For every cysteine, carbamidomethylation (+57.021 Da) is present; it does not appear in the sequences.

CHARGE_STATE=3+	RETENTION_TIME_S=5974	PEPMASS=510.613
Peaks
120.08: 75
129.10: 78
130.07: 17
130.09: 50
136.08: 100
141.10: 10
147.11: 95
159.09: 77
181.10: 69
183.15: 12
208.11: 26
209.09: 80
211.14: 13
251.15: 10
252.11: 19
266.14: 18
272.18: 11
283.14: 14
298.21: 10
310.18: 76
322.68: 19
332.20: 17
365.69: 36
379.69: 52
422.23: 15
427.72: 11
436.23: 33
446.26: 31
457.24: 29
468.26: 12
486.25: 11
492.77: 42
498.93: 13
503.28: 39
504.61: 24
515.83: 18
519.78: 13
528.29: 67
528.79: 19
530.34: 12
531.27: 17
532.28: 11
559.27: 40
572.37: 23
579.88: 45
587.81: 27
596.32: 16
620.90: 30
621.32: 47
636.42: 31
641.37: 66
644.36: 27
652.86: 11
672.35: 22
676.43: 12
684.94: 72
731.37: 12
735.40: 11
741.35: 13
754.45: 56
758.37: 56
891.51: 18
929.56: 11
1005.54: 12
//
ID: QPLWNHLLAFYK
Est. probability: 0.99
Modified residues: none | Chemical formula: C76H108N18O16 | Matched intensity: 66% | Backbone bonds with an ion: 10 of 11 | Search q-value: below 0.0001 | Organism: Trichoplusia ni | Precursor neutral mass: 1528.817 Da
Identified fragments:
  120.08 imm(F)
  129.10 y1-H2O
  130.09 y1-NH3
  136.08 imm(Y)
  147.11 y1
  159.09 imm(W)
  183.15 int. PL-CO
  208.11 b2-H2O
  209.09 b2-NH3
  211.14 int. PL
  251.15 int. HL
  252.11 int. NH
  298.21 int. LLA
  310.18 y2
  332.20 int. LAF
  379.69 b6-H2O(2+)
  436.23 b7-H2O(2+)
  446.26 y7(2+)
  457.24 y3
  492.77 b8-H2O(2+)
  503.28 y8(2+)
  504.61 precursor-H2O(3+)
  528.29 y4
  587.81 y9-NH3(2+)
  596.32 y9(2+)
  621.32 b5-H2O
  641.37 y5
  652.86 y10(2+)
  754.45 y6
  758.37 b6-H2O
  891.51 y7
  1005.54 y8

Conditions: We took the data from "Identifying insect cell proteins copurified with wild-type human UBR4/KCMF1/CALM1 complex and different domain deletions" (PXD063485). Sample species: Trichoplusia ni. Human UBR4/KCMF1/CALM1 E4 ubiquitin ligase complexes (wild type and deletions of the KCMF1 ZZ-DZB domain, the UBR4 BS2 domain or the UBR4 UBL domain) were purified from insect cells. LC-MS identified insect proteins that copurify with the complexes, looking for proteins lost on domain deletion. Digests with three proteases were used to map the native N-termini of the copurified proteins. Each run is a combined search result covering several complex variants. Recorded for this sample: strain: High Five cells; material: purified recombinant human UBR4/KCMF1/CALM1 complex with copurified insect proteins; extract: HisTrap affinity and size-exclusion purification. Proteolytic enzyme: trypsin. Instrument used: Orbitrap Exploris 480. Fragmentation used: HCD.